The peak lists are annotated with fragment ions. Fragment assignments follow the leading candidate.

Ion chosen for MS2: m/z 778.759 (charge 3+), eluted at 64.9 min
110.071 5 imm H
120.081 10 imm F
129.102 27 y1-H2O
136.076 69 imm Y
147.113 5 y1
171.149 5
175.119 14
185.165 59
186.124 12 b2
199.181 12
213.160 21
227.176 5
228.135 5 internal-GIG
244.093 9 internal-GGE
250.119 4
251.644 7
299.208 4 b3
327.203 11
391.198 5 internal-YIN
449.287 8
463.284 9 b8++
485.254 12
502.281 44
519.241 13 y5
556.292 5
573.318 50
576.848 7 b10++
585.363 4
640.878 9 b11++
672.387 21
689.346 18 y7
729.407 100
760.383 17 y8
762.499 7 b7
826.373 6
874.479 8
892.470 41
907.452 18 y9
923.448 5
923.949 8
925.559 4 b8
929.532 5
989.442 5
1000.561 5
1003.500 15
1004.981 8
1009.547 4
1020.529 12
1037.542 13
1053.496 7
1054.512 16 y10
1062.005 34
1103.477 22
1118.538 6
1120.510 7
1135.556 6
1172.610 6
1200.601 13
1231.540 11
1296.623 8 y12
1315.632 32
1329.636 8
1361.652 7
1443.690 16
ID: GKLKVVHYINQFFAGIGGEEK
Est. probability: 0.99
Elemental formula: C109H168N28O29
Cleavages seen: 12 of 20
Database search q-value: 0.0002
Order not shown by the fragments: G1-K2, K4-H7, G15-I16, G17-E20
Likely interfering peptide: VINYLRDYYDQYGVAPMVR, charge 3, m/z 779.06; its peaks: y1 175.119, b2 213.160, b3 327.203, y4 502.281, y5 573.318, y6 672.387, y7 729.407, b7 874.479, y8 892.470, y9 1020.529, b8 1037.542, y10 1135.556, b9 1200.601, b10 1315.632, b11 1443.690

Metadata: Proteins were proteolysed with trypsin. Run on Orbitrap Exploris 480, fragmented with HCD.